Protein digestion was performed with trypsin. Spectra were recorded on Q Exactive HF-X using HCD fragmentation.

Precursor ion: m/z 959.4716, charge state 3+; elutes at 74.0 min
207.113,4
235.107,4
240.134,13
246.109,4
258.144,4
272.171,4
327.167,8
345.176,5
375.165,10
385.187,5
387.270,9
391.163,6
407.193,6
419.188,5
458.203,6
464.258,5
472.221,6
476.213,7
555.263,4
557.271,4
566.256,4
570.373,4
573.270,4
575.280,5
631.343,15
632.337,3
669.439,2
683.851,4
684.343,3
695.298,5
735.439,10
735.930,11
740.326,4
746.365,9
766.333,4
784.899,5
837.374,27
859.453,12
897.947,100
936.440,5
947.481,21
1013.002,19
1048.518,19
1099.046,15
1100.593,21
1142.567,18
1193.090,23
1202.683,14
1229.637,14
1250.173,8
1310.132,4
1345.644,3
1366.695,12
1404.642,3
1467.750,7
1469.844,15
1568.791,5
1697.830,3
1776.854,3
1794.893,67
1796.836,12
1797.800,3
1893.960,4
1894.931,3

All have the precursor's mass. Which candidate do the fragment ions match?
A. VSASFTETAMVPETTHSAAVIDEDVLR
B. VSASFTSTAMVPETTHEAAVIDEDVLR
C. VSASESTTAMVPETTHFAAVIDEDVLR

Best fit: B
The matched b and y ions number 11 for A, 25 for B and 9 for C.

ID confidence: 99%
Fragment ions: 207.113 -> int. SF-28, 235.107 -> int. SF, 240.134 -> b3-18, 246.109 -> int. SAS, 258.144 -> b3, 327.167 -> b4-18, 345.176 -> b4, 387.270 -> y3, 391.163 -> int. STAM, 407.193 -> int. ASFT, 566.256 -> int. PETTH, 575.280 -> b6-18, 631.343 -> y5, 683.851 -> y12(2+), 695.298 -> int. PETTHE, 746.365 -> y6, 784.899 -> y14(2+), 859.453 -> y7, 897.947 -> y16(2+), 947.481 -> y17(2+), 1013.002 -> y18(2+), 1048.518 -> y19(2+), 1099.046 -> y20(2+), 1100.593 -> y10, 1142.567 -> y21(2+), 1193.090 -> y22(2+), 1229.637 -> y11, 1310.132 -> y24(2+), 1345.644 -> y25(2+), 1366.695 -> y12, 1467.750 -> y13, 1568.791 -> y14, 1697.830 -> y15, 1776.854 -> y16-18, 1794.893 -> y16, 1893.960 -> y17